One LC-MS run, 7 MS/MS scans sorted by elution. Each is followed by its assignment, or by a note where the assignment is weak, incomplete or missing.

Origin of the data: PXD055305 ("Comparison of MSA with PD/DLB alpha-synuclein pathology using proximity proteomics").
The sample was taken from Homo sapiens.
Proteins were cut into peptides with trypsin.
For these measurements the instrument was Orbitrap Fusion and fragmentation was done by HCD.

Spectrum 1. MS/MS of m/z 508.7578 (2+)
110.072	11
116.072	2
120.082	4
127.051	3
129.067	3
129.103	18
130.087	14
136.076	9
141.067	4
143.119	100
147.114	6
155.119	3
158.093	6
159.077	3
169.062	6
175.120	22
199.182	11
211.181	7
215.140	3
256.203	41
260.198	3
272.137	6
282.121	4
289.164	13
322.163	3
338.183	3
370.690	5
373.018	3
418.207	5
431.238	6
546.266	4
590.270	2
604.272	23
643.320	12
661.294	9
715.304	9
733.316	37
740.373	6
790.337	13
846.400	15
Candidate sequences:
1) (+57.02)-LLEGEENR, fair, 75%
2) other, speculative, 25%
Matched peaks:
143.119,a1
158.093,y1-NH3
175.120,y1
256.203,a2
272.137,y2-NH3
289.164,y2
418.207,y3
604.272,y5
715.304,y6-H2O
733.316,y6
846.400,y7

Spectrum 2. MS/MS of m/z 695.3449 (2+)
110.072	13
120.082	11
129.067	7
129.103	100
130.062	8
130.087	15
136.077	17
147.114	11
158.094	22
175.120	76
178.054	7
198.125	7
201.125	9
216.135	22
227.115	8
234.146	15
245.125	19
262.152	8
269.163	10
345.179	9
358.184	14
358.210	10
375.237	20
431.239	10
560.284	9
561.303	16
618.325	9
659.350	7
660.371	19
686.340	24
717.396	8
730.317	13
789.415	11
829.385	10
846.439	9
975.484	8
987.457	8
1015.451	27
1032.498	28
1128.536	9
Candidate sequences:
1) GGSRGE(+57.02)EVGELSR, tentative, 40%
2) GGSRGEE(+57.02)VGELSR, speculative, 35%
3) other, speculative, 25%
The fragments leave the site open.
Matched peaks for the leading candidate:
158.094,y1-NH3
175.120,y1
201.125,int(LS)
245.125,y2-NH3
262.152,y2
358.184,b4
358.210,y3-NH3
375.237,y3
561.303,y5
660.371,y6
686.340,parent-H2O++
730.317,b7
789.415,y7
829.385,b8
975.484,y8
987.457,a10
1015.451,b10
1032.498,y9
1128.536,b11

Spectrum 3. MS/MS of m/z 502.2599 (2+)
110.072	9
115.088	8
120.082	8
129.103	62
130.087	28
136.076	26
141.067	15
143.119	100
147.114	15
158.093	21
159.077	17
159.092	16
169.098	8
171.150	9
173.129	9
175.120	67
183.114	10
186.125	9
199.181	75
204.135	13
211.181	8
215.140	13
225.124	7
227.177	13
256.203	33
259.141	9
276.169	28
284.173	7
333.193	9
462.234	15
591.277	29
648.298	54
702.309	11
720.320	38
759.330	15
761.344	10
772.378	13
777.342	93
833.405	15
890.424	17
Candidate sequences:
1) LLEGEE(+57.02)TR, fair, 70%
2) other, speculative, 30%
Matched peaks:
158.093,y1-NH3
175.120,y1
199.181,a2
227.177,b2
259.141,y2-NH3
276.169,y2
462.234,y3
591.277,y4
648.298,y5
759.330,y6-H2O
777.342,y6
890.424,y7

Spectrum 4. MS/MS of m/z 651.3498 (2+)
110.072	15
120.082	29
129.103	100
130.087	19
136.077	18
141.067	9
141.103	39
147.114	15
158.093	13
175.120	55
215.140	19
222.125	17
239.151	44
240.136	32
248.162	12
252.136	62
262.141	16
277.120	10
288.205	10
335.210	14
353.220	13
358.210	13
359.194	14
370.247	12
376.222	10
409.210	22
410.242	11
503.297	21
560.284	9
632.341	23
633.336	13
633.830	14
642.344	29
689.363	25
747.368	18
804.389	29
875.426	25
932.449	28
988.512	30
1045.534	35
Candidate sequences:
1) QKLQD(+57.02)ETNLR, tentative, 40%
2) QKLQDE(+57.02)TNLR, speculative, 35%
3) other, speculative, 25%
The fragments leave the site open.
Matched peaks for the leading candidate:
158.093,y1-NH3
175.120,y1
239.151,b2-H2O
240.136,b2-NH3
288.205,y2
353.220,b3-NH3
370.247,b3
503.297,y4
632.341,y5
642.344,parent-H2O++
804.389,y6
932.449,y7
1045.534,y8

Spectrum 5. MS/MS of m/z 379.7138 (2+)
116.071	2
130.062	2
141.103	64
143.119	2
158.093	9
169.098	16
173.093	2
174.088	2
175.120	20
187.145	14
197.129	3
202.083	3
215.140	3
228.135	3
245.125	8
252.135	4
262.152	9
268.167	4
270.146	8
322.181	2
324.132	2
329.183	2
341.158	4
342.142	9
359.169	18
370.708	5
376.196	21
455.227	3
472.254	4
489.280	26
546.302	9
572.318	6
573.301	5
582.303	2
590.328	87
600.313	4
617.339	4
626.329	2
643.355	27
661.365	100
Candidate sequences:
1) PATEGKR, speculative, 30%
2) NITAPSR, speculative, 10%
3) other, tentative, 60%
More than one peptide fits the precursor and some of the fragments.
Matched peaks for the leading candidate:
141.103,a2
158.093,y1-NH3
169.098,b2
173.093,int(AT)
175.120,y1
252.135,b3-H2O
270.146,b3
322.181,y6-H2O++
370.708,parent-H2O++
472.254,y4-NH3
489.280,y4
572.318,y5-H2O
573.301,y5-NH3
590.328,y5
643.355,y6-H2O
661.365,y6

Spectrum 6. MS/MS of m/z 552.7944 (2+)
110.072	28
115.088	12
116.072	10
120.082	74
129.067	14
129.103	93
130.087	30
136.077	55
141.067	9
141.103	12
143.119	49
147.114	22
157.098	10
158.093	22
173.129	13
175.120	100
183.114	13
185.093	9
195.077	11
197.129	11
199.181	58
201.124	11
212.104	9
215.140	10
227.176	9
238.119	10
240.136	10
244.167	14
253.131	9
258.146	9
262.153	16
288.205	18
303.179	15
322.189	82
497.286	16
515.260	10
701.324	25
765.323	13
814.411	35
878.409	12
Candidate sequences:
1) LLIE(+57.02)M(+15.99)EQR, speculative, 35%
2) LLIEM(+15.99)E(+57.02)QR, speculative, 30%
3) other, speculative, 35%
The fragments leave the site open.
Matched peaks for the leading candidate:
158.093,y1-NH3
175.120,y1
199.181,a2
227.176,b2
303.179,y2
515.260,y4-CH4SO
701.324,y5-CH4SO
765.323,y5
814.411,y6-CH4SO
878.409,y6

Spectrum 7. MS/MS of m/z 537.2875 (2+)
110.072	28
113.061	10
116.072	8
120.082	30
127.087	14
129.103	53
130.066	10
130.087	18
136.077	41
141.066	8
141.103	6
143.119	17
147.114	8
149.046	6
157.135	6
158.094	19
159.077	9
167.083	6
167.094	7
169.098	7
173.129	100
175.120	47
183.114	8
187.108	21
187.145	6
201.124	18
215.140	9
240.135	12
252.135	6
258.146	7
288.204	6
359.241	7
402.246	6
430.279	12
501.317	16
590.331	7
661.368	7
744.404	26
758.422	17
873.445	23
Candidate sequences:
1) SLEGE(+57.02)AAALR, fair, 70%
2) other, speculative, 30%
Matched peaks:
158.094,y1-NH3
173.129,a2
175.120,y1
183.114,b2-H2O
201.124,b2
288.204,y2
359.241,y3
430.279,y4
501.317,y5
744.404,y7
873.445,y8